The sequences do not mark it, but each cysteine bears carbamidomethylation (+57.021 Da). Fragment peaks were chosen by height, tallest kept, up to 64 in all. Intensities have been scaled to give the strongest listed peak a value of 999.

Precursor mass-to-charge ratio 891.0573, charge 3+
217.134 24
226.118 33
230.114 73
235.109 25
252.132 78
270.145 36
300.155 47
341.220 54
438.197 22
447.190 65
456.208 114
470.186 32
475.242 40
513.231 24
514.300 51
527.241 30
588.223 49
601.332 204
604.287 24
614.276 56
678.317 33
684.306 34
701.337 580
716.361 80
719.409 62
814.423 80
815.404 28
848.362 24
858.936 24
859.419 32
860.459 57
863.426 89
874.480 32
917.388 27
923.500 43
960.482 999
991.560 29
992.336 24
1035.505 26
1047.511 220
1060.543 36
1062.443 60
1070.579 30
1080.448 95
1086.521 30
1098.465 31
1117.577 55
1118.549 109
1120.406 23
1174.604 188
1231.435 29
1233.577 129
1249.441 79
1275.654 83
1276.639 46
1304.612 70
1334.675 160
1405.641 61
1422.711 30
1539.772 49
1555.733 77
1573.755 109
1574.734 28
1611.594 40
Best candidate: NKDS(+27.99)DSSDDQEFTGGVFLPEYHR
Posterior probability: 50%
Alternative assignments: (+27.99)-NKDSDSSDDQEFTGGVFLPEYHR, probability 25%
Neutral mass: 2670.150 Da
What each peak is (top candidate):
226.118 b2-NH3
475.242 y3
588.223 b5
604.287 y4
684.306 y5-NH3
701.337 y5
814.423 y6
992.336 b9
1060.543 y8
1117.577 y9
1120.406 b10
1174.604 y10
1231.435 b11-H2O
1249.441 b11
1275.654 y11
1422.711 y12
1611.594 b15

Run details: The material is from Sordaria macrospora. Experimental condition: material: mycelium; medium: biomalt maize medium (BMM), liquid; time: 3 days growth; extract: anti-TagRFP-T pulldown, in-gel tryptic digest. Proteins were subjected to digestion with trypsin. Instrument = Q Exactive HF. Note that fragments of known charge are reported as if singly charged.